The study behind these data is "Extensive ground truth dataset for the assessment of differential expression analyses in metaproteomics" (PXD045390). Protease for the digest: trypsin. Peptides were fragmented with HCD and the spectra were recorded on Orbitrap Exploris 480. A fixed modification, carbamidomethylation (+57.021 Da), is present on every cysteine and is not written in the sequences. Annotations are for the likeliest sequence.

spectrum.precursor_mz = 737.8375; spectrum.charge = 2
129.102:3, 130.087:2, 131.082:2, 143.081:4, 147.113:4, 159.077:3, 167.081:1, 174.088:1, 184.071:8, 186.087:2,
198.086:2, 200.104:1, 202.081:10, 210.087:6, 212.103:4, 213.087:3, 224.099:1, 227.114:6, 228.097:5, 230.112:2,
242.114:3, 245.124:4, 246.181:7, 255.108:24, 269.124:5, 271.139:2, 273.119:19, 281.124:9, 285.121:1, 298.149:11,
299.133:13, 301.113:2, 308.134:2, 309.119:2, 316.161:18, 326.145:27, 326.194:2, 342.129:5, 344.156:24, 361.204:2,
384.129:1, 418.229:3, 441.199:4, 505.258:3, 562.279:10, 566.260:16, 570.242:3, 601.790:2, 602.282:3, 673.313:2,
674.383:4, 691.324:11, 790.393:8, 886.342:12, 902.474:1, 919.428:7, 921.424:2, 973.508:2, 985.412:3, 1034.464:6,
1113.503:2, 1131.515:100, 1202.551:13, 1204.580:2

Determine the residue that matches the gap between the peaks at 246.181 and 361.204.
Taking the difference yields 115.023, in agreement with aspartate (D), residue mass 115.027.

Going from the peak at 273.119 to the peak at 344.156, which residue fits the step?
The spacing of 71.037 matches alanine (A), whose residue mass is 71.037.

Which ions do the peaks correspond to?
y1 +K (147.113); y2 +V (246.181); y3 +D (361.204); y4 +G (418.229); y5 +S (505.258); y6 +G (562.279); y7 +E (691.324); y8 +V (790.393); y9 +E (919.428); y10 +D (1034.464); y11 +P (1131.515); y11^2 (566.260); y12 +A (1202.551); b3 +GGS (202.081); b4 +A (273.119); b5 +A (344.156); y1-H2O (129.102); y1-NH3 (130.087); y7-H2O (673.313); y11-H2O (1113.503); b3-H2O (184.071); b4-H2O (255.108); b5-H2O (326.145); a3 (174.088); a4 (245.124); a5 (316.161); internal SA-CO (131.082); internal AA (143.081); internal SA (159.077); internal SAA-H2O (212.103); internal PD (213.087); internal SAA (230.112); internal PDE (342.129); internal PDEV (441.199); internal PDEVE (570.242)

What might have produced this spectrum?
- GGSAAPDEVEGSGDVK: 0.99

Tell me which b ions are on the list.
b3, b4 and b5.

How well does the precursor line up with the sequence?
The calculated m/z comes out at 737.8364, for an error of +1.4 ppm.

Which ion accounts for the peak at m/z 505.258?
Identity of m/z 505.258: y5 - the last 5 residues (SGDVK), charge 1+.